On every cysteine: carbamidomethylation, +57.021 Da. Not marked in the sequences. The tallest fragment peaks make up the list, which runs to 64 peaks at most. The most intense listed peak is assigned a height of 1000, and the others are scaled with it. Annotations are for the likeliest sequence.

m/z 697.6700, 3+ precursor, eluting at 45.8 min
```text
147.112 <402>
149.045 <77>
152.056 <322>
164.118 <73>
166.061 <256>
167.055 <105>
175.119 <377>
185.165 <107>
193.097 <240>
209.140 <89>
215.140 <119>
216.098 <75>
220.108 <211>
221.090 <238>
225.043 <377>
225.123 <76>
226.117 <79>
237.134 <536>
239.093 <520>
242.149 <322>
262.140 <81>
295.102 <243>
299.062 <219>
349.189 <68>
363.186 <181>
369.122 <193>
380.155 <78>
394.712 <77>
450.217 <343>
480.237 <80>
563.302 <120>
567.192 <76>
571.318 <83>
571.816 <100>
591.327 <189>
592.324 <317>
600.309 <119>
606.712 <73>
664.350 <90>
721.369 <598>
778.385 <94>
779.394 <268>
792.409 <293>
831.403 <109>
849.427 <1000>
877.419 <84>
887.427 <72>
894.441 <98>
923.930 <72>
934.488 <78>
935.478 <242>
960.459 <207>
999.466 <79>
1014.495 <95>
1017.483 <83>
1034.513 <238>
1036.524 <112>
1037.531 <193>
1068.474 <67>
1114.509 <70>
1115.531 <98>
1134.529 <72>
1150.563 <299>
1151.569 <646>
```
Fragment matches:
* 147.112 = y1
* 262.140 = y2
* 363.186 = y3
* 450.217 = y4
* 563.302 = y5
* 664.350 = y6
* 721.369 = y7
* 792.409 = y8
* 849.427 = y9
* 1034.513 = y11
* 960.459 = y19²⁺
* 894.441 = b8
* 480.237 = y10-H2O²⁺
* 1017.483 = y11-NH3
* 600.309 = b5-NH3
* 877.419 = b8-NH3
* 349.189 = internal-KGY
Putative IDs:
1) [Carbamyl]-KYGPKGYGYGQGAGTLSTDK (90%)
Modified residues: carbamylation on the N-terminus; Elemental formula: C92H139N25O31; Monoisotopic mass: 2090.0069 Da; Protein match: Cysteine and glycine-rich protein 1 (CSRP1, P21291); Residues: 65-84; Organism: Homo sapiens; Neutral mass: 2089.988 Da; Order not shown by the fragments: Y2-G8, G10-Q11

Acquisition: Sample organism: Homo sapiens. Sample details: material: saphenous vein tissue; clinical group: varicose vein; extract: 0.5 M NaCl extract. Proteins were subjected to digestion with trypsin. These are HCD spectra.